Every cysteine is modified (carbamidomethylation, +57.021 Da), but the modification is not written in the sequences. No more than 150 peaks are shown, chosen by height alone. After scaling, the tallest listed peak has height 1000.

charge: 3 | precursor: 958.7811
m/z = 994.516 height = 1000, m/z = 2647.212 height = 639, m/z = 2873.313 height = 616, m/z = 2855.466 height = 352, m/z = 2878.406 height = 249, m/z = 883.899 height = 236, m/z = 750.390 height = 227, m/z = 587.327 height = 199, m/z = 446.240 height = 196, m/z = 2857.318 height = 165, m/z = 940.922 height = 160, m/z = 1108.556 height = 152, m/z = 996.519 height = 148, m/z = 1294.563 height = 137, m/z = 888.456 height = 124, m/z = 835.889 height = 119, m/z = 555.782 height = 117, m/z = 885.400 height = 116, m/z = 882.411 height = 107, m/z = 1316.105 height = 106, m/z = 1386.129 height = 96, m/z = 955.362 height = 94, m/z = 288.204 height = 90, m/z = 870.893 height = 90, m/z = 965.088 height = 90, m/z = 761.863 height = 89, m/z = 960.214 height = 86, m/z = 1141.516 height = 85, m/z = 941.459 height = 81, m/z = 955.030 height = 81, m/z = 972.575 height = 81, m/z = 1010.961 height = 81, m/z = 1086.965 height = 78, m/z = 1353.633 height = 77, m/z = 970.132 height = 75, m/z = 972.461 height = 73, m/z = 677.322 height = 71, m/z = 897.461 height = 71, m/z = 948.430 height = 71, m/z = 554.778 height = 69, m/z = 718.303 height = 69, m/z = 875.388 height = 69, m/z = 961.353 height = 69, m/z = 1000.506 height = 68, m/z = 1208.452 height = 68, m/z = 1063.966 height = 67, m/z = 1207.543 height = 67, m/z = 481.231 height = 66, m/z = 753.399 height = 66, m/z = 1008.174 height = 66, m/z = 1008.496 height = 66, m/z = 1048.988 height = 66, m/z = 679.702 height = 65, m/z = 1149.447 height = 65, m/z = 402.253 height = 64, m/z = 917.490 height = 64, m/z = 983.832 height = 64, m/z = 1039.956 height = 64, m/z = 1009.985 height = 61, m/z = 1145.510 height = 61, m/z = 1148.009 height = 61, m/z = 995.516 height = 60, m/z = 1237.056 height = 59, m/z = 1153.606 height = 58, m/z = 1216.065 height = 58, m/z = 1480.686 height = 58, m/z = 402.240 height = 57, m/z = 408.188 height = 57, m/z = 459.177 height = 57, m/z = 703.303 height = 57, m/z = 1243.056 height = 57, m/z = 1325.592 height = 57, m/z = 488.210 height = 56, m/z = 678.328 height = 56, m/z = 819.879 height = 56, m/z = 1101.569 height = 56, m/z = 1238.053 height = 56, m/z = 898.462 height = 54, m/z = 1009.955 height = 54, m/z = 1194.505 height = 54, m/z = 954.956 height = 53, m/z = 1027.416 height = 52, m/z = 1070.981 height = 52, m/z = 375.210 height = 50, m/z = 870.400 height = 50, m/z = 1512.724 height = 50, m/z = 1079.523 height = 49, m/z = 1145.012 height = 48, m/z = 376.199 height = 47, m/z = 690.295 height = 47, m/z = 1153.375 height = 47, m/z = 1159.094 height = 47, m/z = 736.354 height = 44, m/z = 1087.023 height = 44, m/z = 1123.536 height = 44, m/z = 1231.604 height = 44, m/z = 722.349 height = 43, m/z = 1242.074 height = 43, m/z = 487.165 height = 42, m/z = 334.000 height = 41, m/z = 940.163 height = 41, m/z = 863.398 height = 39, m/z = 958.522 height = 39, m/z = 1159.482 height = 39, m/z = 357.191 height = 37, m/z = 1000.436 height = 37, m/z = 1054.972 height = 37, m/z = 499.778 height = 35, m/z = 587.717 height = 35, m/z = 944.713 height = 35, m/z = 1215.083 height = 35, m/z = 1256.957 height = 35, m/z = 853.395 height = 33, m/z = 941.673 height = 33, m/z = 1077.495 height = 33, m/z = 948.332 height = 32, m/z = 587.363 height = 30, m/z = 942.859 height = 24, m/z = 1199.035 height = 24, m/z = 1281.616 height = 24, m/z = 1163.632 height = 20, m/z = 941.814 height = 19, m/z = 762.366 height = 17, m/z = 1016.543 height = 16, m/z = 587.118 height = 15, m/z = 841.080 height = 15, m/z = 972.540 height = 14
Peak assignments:
y8	994.516
y21	2647.212
b14^2	883.899
y6	750.390
y5	587.327
b4	446.240
b15^2	940.922
y9	1108.556
y2	288.204
b12^2	761.863
y18^2	1141.516
y7	897.461
y9^2	554.778
b14-NH3^2	875.388
y3	402.253
y8 13C	995.516
b20^2	1237.056
y12	1480.686
y7 13C	898.462
y14-NH3^2	870.400
b10	1231.604
b6	722.349
y20-NH3^2	1242.074
b3-H2O	357.191
b7	853.395
b12^2 13C	762.366
Likeliest peptide: NIFAFEMQHLYQDENPFYNANLR
How sure: 0.99
Also possible: nothing close
Modifications: none; Calculated monoisotopic mass: 2873.3231 Da; Backbone bonds with an ion: 15 of 22; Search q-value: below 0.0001; Protein match: Outer membrane receptor proteins, mostly Fe transport (SAMN05444388_101457, A0A1M5GKQ4); Position in protein: 454-476; Species: Flavobacterium johnsoniae; Order not shown by the fragments: N1-I2, F3-A4, Q8-L10, D13-E14, N19-A20, L22-R23

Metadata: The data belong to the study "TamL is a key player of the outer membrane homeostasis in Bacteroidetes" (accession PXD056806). The sample comes from Flavobacterium johnsoniae. The sample was digested using trypsin. The mass spectrometer was timsTOF Pro.